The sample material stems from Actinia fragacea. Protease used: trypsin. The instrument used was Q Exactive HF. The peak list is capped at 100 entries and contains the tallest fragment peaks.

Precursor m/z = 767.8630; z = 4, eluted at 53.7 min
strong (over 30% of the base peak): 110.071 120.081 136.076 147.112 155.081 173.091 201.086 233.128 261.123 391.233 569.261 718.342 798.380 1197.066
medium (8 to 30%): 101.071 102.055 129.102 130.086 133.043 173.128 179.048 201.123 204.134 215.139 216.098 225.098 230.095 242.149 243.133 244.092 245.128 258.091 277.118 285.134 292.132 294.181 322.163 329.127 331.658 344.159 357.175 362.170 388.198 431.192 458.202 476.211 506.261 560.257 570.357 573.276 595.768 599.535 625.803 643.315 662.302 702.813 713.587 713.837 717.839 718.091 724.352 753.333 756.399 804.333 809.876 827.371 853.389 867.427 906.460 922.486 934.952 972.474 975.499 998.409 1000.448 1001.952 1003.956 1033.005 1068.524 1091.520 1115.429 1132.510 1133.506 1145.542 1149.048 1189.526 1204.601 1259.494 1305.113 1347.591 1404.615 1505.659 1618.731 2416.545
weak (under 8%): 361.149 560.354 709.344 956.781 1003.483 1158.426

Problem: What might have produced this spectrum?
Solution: AEPYTNPC[Carbamidomethyl]APVHIITGSAGC[Carbamidomethyl]SEIHDPFK 0.99

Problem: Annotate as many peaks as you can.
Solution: 102.055 imm E; 110.071 imm H; 120.081 imm F; 129.102 y1-H2O+; 130.086 y1-NH3+; 133.043 imm C(cam); 136.076 imm Y; 147.112 y1+; 173.091 a2+; 201.086 b2+; 215.139 int IT; 216.098 int TN; 230.095 int PC[Carbamidomethyl]-CO; 233.128 int PY-CO; 243.133 int EI; 245.128 int PF; 258.091 int PC[Carbamidomethyl]; 261.123 int PY; 294.181 y2+; 322.163 y5++; 329.127 int PC[Carbamidomethyl]A; 344.159 int PYT-H2O; 362.170 int PYT; 391.233 y3+; 476.211 int PYTN; 506.261 y4+; 560.354 int PVHII; 643.315 y5+; 662.302 int PC[Carbamidomethyl]APVH; 702.813 y13++; 717.839 y26++++; 718.091 y26++++ 13C; 718.342 y26++++ 13C2; 753.333 y14++; 756.399 y6+; 798.380 y22+++; 809.876 y15++; 867.427 y7-H2O+; 934.952 y17++; 956.781 y26+++; 972.474 y8+; 1033.005 y19++; 1068.524 y20++; 1132.510 y9+; 1133.506 y9+ 13C; 1189.526 y10+; 1197.066 y22++; 1347.591 y12+; 1404.615 y13+; 1505.659 y14+; 1618.731 y15+